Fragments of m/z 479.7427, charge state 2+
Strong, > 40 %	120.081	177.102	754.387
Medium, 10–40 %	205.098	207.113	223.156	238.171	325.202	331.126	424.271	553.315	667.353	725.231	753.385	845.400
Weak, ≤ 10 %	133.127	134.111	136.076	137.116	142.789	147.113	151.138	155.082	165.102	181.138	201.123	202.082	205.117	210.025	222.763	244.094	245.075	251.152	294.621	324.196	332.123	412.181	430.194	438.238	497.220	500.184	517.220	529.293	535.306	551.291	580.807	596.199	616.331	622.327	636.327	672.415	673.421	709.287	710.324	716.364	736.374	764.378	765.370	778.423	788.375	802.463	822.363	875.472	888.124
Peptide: GFSNEVSSK(+4) (prob. 99%)
Mods: a SILAC label on K9
Formula: C40H59[2H]4N11O16
Calculated monoisotopic mass: 957.4705 Da
Precursor mass error: +0.3 ppm
Intensity explained: 67%
Bonds covered: 7 of 8
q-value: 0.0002
Measured neutral mass: 957.471 Da
Stretches of unproven order: G1-F2
Assigned peaks:
177.10 → a2+
120.08 → Imm-F
754.39 → y7+
325.20 → y3+
424.27 → y4+
331.13 → internal SNE
667.35 → y6+
205.10 → b2+
553.32 → y5+
238.17 → y2+
736.37 → y7-H2O+
202.08 → internal SN
430.19 → internal SNEV
133.13 → y1-H2O+
151.14 → y1+
535.31 → y5-H2O+
134.11 → y1-NH3+
244.09 → internal NE

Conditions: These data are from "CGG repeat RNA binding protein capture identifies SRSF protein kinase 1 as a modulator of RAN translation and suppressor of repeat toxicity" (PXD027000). In terms of species, the sample is from Homo sapiens. Recorded for this sample: strain: HEK293T; material: cells; extract: FLAG pull-down of PP7-tagged RNA. The enzyme used for digestion was trypsin. Fragmentation by HCD; spectra measured on Orbitrap Fusion.